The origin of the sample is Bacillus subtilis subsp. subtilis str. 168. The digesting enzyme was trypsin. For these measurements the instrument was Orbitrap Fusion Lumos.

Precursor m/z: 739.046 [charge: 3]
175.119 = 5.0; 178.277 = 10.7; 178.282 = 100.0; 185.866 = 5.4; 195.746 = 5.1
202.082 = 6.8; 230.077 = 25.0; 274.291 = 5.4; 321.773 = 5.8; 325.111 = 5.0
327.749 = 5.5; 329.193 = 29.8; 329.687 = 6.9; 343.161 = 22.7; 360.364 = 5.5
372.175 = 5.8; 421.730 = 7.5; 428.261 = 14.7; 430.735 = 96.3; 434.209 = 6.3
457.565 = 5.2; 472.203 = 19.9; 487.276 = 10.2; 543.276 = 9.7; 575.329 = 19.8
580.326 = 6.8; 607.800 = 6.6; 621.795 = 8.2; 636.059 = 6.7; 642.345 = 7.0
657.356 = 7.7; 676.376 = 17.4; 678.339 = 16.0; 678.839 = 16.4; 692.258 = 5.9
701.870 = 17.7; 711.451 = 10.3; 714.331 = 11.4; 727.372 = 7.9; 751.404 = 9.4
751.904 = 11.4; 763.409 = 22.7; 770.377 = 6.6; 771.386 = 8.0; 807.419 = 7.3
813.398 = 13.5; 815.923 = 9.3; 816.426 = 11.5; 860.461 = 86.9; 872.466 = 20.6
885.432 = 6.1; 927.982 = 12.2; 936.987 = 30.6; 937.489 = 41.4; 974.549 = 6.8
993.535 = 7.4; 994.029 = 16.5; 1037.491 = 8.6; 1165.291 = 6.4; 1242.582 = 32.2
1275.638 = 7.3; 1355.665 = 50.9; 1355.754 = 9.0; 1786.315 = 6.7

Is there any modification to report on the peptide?
None.

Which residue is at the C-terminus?
The residue is arginine (R).

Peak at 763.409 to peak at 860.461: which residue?
The interval measures 97.052 and matches proline (P), residue mass 97.053.

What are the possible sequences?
{"NDIEIEVKDGELPSTFVPGR": "almost certain, 99%"}

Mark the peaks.
y1 at 175.119 | a2 at 202.082 | b2 at 230.077 | y3 at 329.193 | y6-H2O++ at 329.687 | b3 at 343.161 | internal EIE at 372.175 | y8-H2O++ at 421.730 | y4 at 428.261 | y8++ at 430.735 | b4 at 472.203 | y9++ at 487.276 | y5 at 575.329 | b11++ at 621.795 | y6 at 676.376 | b12++ at 678.339 | b12++ 13C at 678.839 | y13++ at 701.870 | b6 at 714.331 | y14++ at 751.404 | y14++ 13C at 751.904 | y7 at 763.409 | b14++ at 770.377 | y15-NH3++ at 807.419 | b7 at 813.398 | y15++ at 815.923 | y15++ 13C at 816.426 | y8 at 860.461 | y16++ at 872.466 | b16-H2O++ at 885.432 | y17-H2O++ at 927.982 | y17++ at 936.987 | y17++ 13C at 937.489 | y18++ at 993.535 | y18++ 13C at 994.029 | b11 at 1242.582 | b12 at 1355.665

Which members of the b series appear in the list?
b2, b3, b4, b6, b7, b11, b12 and b14.

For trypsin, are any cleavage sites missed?
Cleavage was missed after K8, for a total of 1.

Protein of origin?
7-cyano-7-deazaguanine synthase (queC, O31675), residues 78 to 97.